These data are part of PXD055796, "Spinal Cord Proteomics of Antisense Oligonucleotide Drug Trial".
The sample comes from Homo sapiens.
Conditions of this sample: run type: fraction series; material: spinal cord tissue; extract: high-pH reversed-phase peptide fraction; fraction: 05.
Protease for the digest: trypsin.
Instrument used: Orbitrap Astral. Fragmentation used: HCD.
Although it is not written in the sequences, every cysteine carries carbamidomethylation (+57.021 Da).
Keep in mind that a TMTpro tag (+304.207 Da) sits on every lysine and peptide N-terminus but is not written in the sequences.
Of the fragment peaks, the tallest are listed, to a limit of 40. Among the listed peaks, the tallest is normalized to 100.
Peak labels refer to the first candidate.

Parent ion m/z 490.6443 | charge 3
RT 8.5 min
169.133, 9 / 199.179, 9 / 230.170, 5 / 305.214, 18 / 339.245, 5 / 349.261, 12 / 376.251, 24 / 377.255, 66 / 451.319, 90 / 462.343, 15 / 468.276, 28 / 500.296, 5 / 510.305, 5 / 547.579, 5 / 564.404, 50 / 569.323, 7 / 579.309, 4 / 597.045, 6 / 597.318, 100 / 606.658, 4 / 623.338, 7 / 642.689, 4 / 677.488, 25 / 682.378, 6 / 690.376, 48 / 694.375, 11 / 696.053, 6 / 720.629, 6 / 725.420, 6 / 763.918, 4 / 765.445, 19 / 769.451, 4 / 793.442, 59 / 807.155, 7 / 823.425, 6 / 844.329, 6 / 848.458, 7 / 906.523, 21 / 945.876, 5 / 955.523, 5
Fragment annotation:
y1 +K: 451.319
y2 +L: 564.404
y3 +L: 677.488
y3^2+: 339.245
b1 +Y: 468.276
b2 +E: 597.318
b3 +P: 694.375
b4 +V: 793.442
b5 +L: 906.523
b2-18: 579.309
a2: 569.323
a4: 765.445
cleaved tag: 305.214
ID: YEPVLLK
Match probability: 0.99
Mods: only the fixed ones; Formula: C58[13C]14H118N10[15N]4O17; Precursor mass error: -2.7 ppm; Share of listed intensity explained: 60%; Protein's organism: Homo sapiens; Precursor neutral mass: 1468.911 Da; Order not shown by the fragments: none